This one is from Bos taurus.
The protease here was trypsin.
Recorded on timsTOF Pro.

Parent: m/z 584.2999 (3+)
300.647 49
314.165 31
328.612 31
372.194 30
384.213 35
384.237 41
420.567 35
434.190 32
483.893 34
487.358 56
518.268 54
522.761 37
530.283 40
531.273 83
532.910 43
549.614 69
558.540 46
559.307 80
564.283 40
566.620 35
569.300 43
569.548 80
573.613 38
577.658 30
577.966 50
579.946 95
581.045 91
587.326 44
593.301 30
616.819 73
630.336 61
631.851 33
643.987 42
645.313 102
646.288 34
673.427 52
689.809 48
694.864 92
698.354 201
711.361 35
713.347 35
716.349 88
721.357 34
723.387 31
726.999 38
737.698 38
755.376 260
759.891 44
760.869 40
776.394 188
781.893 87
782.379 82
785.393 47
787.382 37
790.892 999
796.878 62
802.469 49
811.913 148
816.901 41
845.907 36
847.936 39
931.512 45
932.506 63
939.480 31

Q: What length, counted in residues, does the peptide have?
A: It has 16 residues.

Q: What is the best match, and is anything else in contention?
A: {"AVANYDSVEEGEKIVK": 0.99}

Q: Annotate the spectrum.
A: {"y14^2": 790.892, "y13^2": 755.376, "y12^2": 698.354, "y14-H2O^2": 781.893, "y14-NH3^2": 782.379, "y10^2": 559.307, "y11^2": 616.819, "y4": 487.358, "y6": 673.427, "y7": 802.469, "y8": 931.512}

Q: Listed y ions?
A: y4, y6, y7, y8, y10, y11, y12, y13 and y14.